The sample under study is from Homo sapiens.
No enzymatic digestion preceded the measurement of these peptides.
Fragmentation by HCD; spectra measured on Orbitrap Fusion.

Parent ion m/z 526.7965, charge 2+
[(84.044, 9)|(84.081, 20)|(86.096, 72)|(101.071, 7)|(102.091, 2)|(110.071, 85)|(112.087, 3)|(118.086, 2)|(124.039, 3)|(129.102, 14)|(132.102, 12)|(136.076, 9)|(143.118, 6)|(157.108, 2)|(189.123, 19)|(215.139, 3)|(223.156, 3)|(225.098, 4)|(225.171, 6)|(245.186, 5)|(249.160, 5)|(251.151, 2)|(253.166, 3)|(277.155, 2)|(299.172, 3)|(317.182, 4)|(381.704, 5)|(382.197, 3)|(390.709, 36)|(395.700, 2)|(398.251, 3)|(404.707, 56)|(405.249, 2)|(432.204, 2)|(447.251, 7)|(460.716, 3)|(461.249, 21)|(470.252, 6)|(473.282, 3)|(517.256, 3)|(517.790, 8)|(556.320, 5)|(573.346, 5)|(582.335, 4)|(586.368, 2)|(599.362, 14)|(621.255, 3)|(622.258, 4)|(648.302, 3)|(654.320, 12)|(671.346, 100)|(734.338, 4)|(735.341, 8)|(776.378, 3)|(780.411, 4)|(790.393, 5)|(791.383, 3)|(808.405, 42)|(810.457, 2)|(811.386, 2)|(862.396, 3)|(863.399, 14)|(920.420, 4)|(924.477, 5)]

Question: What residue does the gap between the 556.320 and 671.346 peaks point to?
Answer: Here the gap is 115.026, a match for aspartate (D) with its residue mass of 115.027.

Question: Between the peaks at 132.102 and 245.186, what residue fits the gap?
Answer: The difference is 113.084, which corresponds to leucine or isoleucine (L/I), residue mass 113.084.

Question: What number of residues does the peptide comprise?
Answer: Length: 9 residues.

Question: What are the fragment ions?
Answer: y1 132.102 | y2 245.186 | b3 398.251 | b5 556.320 | b6 671.346 | b7 808.405 | b7^2+ 404.707 | b8^2+ 461.249 | b2-17 253.166 | b6-17 654.320 | b7-18 790.393 | b7-17 791.383 | b7-18^2+ 395.700 | a7 780.411 | p-18^2+ 517.790 | HI-28 internal 223.156 | HI internal 251.151 | imm Q-17 84.044 | imm L/I 86.096 | imm Q 101.071 | imm H 110.071 | imm R-17 112.087

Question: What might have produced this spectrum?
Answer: RLQTGDHIL (high)

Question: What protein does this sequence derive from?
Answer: InaD-like protein (PATJ, Q8NI35), residues 286 to 294.

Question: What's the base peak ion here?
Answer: At m/z 671.346: b6, corresponding to the first 6 residues (RLQTGD), charge 1+.

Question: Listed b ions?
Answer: b3, b5, b6, b7 and b8.